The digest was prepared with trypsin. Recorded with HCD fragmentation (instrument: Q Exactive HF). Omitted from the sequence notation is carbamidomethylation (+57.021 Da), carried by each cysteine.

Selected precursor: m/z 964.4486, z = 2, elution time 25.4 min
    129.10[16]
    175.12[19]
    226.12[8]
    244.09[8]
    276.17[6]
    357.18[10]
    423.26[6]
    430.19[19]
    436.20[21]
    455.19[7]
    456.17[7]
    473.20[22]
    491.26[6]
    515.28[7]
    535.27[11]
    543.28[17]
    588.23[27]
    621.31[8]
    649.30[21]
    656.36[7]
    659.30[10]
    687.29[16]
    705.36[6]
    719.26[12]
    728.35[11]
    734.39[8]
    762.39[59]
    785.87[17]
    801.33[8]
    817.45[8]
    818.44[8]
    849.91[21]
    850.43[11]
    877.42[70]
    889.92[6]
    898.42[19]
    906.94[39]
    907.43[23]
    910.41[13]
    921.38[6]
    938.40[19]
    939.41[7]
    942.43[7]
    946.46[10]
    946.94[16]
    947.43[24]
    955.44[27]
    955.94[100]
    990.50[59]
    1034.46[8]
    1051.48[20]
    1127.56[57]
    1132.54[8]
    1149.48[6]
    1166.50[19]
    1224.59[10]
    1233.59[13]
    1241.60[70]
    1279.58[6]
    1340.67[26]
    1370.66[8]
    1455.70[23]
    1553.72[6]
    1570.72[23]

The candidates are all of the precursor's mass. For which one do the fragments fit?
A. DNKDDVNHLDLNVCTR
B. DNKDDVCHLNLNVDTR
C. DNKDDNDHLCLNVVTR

Result: A, DNKDDVNHLDLNVCTR.

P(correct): 99%
Peak labels: y1 = 175.12, y2 = 276.17, y3 = 436.20, y4 = 535.27, y5 = 649.30, y6 = 762.39, y7 = 877.42, y8 = 990.50, y9 = 1127.56, y10 = 1241.60, y10²⁺ = 621.31, y11 = 1340.67, y12 = 1455.70, y12²⁺ = 728.35, y13 = 1570.72, y13²⁺ = 785.87, y14²⁺ = 849.91, y15²⁺ = 906.94, b4 = 473.20, b5 = 588.23, b6 = 687.29, b7 = 801.33, b8 = 938.40, b9 = 1051.48, b10 = 1166.50, b11 = 1279.58, y15-NH3²⁺ = 898.42, b4-H2O = 455.19, b4-NH3 = 456.17, b8-NH3 = 921.38, b9-NH3 = 1034.46, b10-NH3 = 1149.48, a6 = 659.30, a8 = 910.41, parent-H2O²⁺ = 955.44, parent-NH3²⁺ = 955.94